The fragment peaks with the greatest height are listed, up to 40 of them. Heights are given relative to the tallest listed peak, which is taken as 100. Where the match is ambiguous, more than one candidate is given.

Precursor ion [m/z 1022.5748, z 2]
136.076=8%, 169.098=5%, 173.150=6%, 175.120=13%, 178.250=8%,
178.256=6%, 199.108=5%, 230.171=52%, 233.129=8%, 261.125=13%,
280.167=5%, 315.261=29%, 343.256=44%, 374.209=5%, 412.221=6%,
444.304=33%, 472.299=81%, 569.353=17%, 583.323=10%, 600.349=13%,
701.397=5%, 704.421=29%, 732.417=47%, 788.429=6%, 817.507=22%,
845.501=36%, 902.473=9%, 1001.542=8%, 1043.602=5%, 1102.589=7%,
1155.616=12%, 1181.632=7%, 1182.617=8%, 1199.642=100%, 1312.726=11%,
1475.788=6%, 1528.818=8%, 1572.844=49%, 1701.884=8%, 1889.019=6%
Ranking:
1) (+229.16)-LEPYIPTVNSTPAVSAR (0.99)
Theoretical neutral mass: 2043.1203 Da
Precursor error: +7.2 ppm
Cleavages seen: 12 of 16
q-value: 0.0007
Source protein: Ferredoxin (Dhaf_2795, B8FXA0)
Position in protein: 317-333
Precursor neutral mass: 2043.135 Da
Ions assigned: [(136.076, "imm Y"), (169.098, "internal PA"), (175.120, "y1"), (199.108, "internal PT"), (230.171, "cleaved tag"), (233.129, "internal PY-CO"), (261.125, "internal PY"), (315.261, "a1"), (343.256, "b1"), (374.209, "internal PYI"), (412.221, "internal PTVN"), (444.304, "a2"), (472.299, "b2"), (569.353, "b3"), (583.323, "y6-NH3"), (600.349, "y6"), (701.397, "y7"), (704.421, "a4"), (732.417, "b4"), (788.429, "y8"), (817.507, "a5"), (845.501, "b5"), (902.473, "y9"), (1001.542, "y10"), (1043.602, "b7"), (1102.589, "y11"), (1181.632, "y12-H2O"), (1182.617, "y12-NH3"), (1199.642, "y12"), (1312.726, "y13"), (1475.788, "y14"), (1572.844, "y15"), (1701.884, "y16")]

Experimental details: The biological material was derived from Desulfitobacterium hafniense DCB-2. Recorded for this sample: strain: DCB-2; material: cells; extract: OFF-Gel peptide fraction; fraction: 08. The proteins underwent trypsin digestion. Acquisition details: instrument Orbitrap Fusion Lumos, fragmentation HCD.